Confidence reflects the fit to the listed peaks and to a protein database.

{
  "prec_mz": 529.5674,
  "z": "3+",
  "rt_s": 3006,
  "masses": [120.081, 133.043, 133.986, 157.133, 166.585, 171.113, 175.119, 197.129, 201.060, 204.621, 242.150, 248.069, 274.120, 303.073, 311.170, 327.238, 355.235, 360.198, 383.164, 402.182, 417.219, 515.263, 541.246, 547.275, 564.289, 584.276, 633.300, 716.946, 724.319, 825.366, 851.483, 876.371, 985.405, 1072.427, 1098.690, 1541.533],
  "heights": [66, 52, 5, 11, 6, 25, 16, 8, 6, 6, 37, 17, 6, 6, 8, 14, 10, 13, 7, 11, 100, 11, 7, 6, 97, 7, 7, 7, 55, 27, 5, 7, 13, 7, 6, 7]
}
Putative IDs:
1. LGAIC[+57.0215]SC[+57.0215]TC[+57.0215]FGGQR (confidence 99%)
Mods: carbamidomethylation on C5, carbamidomethylation on C7 and carbamidomethylation on C9 | Calculated monoisotopic mass: 1585.6800 Da | Precursor mass error: +0.3 ppm | Share of listed intensity explained: 83% | Organism: Homo sapiens | Peptide ends: one end was not made by the enzyme
Assigned peaks:
  120.08 Imm-F
  133.04 Imm-C(cam)
  171.11 b2
  175.12 y1
  242.15 b3
  248.07 internal-C[+57.0215]S
  274.12 internal-IC[+57.0215]
  327.24 a4
  355.24 b4
  360.20 y3
  402.18 internal-GAIC[+57.0215]
  417.22 y4
  515.26 b5
  564.29 y5
  724.32 y6
  825.37 y7
  985.41 y8
  1072.43 y9

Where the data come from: Material from Homo sapiens was analysed. Conditions of this sample: material: L-PRF conditioned medium; extract: conditioned medium, 3 kDa ultrafiltration. The proteins underwent trypsin digestion. Instrument: LTQ Orbitrap Elite; fragmentation: HCD.